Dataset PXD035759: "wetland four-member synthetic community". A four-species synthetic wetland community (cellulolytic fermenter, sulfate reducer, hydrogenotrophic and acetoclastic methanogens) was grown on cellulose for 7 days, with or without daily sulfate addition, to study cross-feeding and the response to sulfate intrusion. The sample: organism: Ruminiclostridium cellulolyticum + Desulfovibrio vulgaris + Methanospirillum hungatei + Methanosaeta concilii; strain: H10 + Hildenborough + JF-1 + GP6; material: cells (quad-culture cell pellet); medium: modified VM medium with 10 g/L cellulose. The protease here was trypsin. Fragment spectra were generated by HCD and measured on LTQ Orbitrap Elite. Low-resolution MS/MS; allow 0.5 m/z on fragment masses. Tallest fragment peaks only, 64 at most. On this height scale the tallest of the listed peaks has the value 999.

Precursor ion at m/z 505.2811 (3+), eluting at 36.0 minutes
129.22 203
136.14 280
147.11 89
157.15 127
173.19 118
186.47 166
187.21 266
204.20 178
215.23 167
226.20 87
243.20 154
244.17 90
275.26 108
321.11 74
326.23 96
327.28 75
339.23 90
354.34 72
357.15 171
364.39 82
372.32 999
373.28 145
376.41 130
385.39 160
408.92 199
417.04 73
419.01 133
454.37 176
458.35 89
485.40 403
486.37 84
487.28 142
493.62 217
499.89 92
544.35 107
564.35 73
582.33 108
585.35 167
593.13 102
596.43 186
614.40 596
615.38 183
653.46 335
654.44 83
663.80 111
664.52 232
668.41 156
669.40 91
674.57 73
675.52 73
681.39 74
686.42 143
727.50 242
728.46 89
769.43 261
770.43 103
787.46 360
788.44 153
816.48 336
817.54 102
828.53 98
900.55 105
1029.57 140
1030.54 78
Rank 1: KPLDMTTLELPAGK [99%]
PTMs: none
Chemical formula: C67H116N16O21S
Calculated mass: 1512.8222 Da
Precursor error: -0.5 ppm
Share of listed intensity explained: 56%
Cleavages seen: 12 of 13
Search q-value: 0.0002
Measured neutral mass: 1512.821 Da
Order not shown by the fragments: K1-P2
Fragment ions: 147.11 [y1], 204.20 [y2], 226.20 [b2], 243.20 [y5^2], 275.26 [y3], 339.23 [b3], 354.34 [y4-18], 364.39 [y7^2], 372.32 [y4], 373.28 [y4 M+1], 385.39 [b7-18^2], 454.37 [b4], 485.40 [y5], 486.37 [y5 M+1], 585.35 [b5], 596.43 [y6-18], 614.40 [y6], 615.38 [y6 M+1], 668.41 [b6-18], 675.52 [b13-18^2], 686.42 [b6], 727.50 [y7], 728.46 [y7 M+1], 769.43 [b7-18], 770.43 [b7-18 M+1], 787.46 [b7], 788.44 [b7 M+1], 828.53 [y8], 900.55 [b8], 1029.57 [b9], 1030.54 [b9 M+1]